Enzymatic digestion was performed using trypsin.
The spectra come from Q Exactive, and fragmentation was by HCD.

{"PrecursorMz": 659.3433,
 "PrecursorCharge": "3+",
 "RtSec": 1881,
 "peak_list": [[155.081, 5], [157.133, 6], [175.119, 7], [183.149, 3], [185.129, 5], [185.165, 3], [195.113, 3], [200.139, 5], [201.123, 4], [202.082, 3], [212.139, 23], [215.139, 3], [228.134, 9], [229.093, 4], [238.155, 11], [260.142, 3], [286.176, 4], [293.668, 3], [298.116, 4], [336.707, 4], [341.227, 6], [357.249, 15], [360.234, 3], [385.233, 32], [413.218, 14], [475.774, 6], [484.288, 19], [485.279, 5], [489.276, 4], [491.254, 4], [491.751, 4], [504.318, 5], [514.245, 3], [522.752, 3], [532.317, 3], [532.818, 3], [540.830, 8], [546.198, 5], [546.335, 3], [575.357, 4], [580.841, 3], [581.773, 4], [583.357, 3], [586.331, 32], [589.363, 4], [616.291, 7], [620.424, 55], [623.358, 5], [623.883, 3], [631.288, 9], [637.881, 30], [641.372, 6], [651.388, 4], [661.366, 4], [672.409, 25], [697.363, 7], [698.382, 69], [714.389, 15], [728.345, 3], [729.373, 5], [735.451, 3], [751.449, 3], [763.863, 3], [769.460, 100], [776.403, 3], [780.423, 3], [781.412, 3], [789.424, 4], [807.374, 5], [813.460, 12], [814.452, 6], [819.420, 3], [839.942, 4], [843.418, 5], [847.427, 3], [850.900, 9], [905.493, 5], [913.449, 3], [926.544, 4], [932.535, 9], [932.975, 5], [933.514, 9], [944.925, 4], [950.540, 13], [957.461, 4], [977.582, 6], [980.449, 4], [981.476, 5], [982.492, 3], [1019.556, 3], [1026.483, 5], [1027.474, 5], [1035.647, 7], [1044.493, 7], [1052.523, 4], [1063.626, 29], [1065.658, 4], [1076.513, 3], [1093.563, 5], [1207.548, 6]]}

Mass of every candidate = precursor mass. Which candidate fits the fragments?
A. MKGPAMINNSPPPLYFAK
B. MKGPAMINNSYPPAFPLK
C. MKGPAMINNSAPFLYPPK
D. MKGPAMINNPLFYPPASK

B, peptide MKGPAMINNSYPPAFPLK. b and y ions matched to peaks: 10 for A, 17 for B, 9 for C and 6 for D.

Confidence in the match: 99%
Peak annotations:
b2 260.142
y6++ 336.707
y3 357.249
y7++ 385.233
int. PAMI 413.218
y4 504.318
b10-NH3++ 514.245
b10++ 522.752
y5 575.357
b6 616.291
int. PPAFPL 623.358
y6 672.409
b14-NH3++ 728.345
b7 729.373
y7 769.460
b8 843.418
y8 932.535
b9 957.461
y9 1019.556
b10-H2O 1026.483
b10-NH3 1027.474
b10 1044.493
b11 1207.548